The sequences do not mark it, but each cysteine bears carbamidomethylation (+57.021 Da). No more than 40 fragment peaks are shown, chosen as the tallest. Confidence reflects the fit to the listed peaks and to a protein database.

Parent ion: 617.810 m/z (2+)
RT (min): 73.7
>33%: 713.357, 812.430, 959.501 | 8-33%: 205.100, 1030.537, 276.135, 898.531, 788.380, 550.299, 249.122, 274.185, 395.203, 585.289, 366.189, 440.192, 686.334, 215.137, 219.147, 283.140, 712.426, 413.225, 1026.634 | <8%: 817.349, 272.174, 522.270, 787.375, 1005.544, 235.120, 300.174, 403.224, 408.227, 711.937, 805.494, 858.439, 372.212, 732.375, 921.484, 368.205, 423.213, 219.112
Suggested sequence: GFAFVYFEVR - 0.90
PTMs: none
Molecular formula: C62H83N13O14
Monoisotopic mass: 1233.6182 Da
Explained intensity: 58%
Observed mass: 1233.605 Da
Peak identities: 205.100: b2, 219.112: int FA, 274.185: y2, 276.135: b3, 403.224: y3, 522.270: b5, 550.299: y4, 713.357: y5, 812.430: y6, 959.501: y7, 1030.537: y8

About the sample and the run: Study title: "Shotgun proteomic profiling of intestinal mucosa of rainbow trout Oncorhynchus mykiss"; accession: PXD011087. Sample origin: Oncorhynchus mykiss. The sample: material: posterior intestinal mucosa; treatment: Yersinia ruckeri biotype 2 (A7959-11) bath exposure; time: 3 days post exposure; extract: FASP tryptic digest. Protein cleavage by trypsin. MS instrument: TripleTOF 5600.